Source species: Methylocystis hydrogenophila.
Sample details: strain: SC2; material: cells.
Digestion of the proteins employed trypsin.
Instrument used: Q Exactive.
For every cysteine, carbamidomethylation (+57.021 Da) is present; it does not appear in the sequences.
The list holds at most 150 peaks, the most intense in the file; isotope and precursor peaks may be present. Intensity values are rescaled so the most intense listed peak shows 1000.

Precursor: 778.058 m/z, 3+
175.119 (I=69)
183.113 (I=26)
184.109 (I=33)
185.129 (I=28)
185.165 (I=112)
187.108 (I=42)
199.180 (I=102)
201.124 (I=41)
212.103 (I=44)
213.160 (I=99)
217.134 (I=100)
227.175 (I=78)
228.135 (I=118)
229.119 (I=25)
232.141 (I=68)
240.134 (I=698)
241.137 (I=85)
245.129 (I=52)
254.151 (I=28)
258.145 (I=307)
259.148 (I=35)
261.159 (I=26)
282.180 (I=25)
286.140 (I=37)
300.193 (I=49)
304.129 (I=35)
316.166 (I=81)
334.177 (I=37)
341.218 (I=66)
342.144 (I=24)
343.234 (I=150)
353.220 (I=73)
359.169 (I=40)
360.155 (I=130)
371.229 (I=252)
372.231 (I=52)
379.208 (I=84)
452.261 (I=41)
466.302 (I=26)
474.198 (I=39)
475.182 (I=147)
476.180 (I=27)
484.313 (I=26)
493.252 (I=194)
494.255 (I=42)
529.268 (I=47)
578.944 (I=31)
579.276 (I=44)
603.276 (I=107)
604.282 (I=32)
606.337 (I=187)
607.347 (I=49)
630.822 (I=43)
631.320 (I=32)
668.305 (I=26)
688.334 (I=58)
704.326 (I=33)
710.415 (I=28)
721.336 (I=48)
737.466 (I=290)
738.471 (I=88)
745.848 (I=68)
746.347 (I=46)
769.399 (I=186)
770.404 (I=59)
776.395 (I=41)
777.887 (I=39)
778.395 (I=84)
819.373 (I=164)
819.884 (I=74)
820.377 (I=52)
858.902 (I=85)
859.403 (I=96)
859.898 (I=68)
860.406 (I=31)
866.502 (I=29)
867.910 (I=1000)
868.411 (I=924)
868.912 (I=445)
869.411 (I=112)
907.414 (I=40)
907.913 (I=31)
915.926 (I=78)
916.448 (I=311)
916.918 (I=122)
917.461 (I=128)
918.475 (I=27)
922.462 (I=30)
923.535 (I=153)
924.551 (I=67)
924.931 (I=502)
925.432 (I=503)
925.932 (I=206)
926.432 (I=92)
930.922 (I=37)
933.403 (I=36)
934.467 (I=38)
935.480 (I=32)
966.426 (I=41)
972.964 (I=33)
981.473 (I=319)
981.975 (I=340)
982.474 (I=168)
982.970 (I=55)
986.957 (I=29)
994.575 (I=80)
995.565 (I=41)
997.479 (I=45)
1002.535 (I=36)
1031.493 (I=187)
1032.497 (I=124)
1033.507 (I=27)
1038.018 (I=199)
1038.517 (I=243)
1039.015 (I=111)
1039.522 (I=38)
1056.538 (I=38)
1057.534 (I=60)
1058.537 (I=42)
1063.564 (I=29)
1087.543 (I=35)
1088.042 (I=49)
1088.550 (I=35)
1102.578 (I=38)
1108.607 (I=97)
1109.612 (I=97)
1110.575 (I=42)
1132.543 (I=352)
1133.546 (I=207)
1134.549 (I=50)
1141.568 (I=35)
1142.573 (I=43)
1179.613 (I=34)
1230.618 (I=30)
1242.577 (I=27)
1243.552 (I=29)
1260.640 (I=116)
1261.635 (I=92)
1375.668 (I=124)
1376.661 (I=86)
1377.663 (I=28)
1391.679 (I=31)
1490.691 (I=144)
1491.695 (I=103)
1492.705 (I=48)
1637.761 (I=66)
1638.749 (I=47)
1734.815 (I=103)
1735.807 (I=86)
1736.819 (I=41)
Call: ASVIINPFDDKTDFYLNFGR - moderate; or ASVILNPFDDKTDFYLNFGR - very weak
Mass alone cannot separate the I and L versions.
Observed mass: 2331.152 Da
Peak assignments (best match):
* 175.119 = y1
* 184.109 = int NP-CO
* 185.165 = int VI-CO
* 187.108 = int SV
* 199.180 = int II-CO
* 212.103 = int NP
* 213.160 = int VI
* 217.134 = int PF-CO
* 227.175 = int II
* 228.135 = int IN
* 232.141 = y2
* 240.134 = b3-H2O
* 241.137 = b3-H2O M+1
* 245.129 = int PF
* 258.145 = b3
* 259.148 = b3 M+1
* 282.180 = int SVI-H2O
* 300.193 = int SVI
* 341.218 = int IIN
* 343.234 = a4
* 353.220 = b4-H2O
* 359.169 = int NPF
* 360.155 = int PFD
* 371.229 = b4
* 372.231 = b4 M+1
* 379.208 = y3
* 466.302 = b5-H2O
* 474.198 = int NPFD
* 475.182 = int PFDD
* 484.313 = b5
* 493.252 = y4
* 494.255 = y4 M+1
* 603.276 = int PFDDK
* 604.282 = int PFDDK M+1
* 606.337 = y5
* 630.822 = y10 2+
* 631.320 = y10 2+ M+1
* 688.334 = y11 2+
* 704.326 = int PFDDKT
* 745.848 = y12 2+
* 746.347 = y12 2+ M+1
* 769.399 = y6
* 770.404 = y6 M+1
* 858.902 = y14-H2O 2+
* 859.403 = y14-H2O 2+ M+1
* 859.898 = y14-H2O 2+ M+2
* 860.406 = y14-H2O 2+ M+3
* 867.910 = y14 2+
* 868.411 = y14 2+ M+1
* 868.912 = y14 2+ M+2
* 869.411 = y14 2+ M+3
* 915.926 = y15-H2O 2+
* 924.931 = y15 2+
* 925.432 = y15 2+ M+1
* 925.932 = y15 2+ M+2
* 926.432 = y15 2+ M+3
* 972.964 = y16-NH3 2+
* 981.473 = y16 2+
* 981.975 = y16 2+ M+1
* 982.474 = y16 2+ M+2
* 982.970 = y16 2+ M+3
* 1031.493 = y8
* 1032.497 = y8 M+1
* 1033.507 = y8 M+2
* 1038.018 = y17 2+
* 1038.517 = y17 2+ M+1
* 1039.015 = y17 2+ M+2
* 1039.522 = y17 2+ M+3
* 1087.543 = y18 2+
* 1088.042 = y18 2+ M+1
* 1088.550 = y18 2+ M+2
* 1132.543 = y9
* 1133.546 = y9 M+1
* 1134.549 = y9 M+2
* 1260.640 = y10
* 1261.635 = y10 M+1
* 1375.668 = y11
* 1376.661 = y11 M+1
* 1377.663 = y11 M+2
* 1490.691 = y12
* 1491.695 = y12 M+1
* 1492.705 = y12 M+2
* 1637.761 = y13
* 1734.815 = y14
* 1735.807 = y14 M+1
* 1736.819 = y14 M+2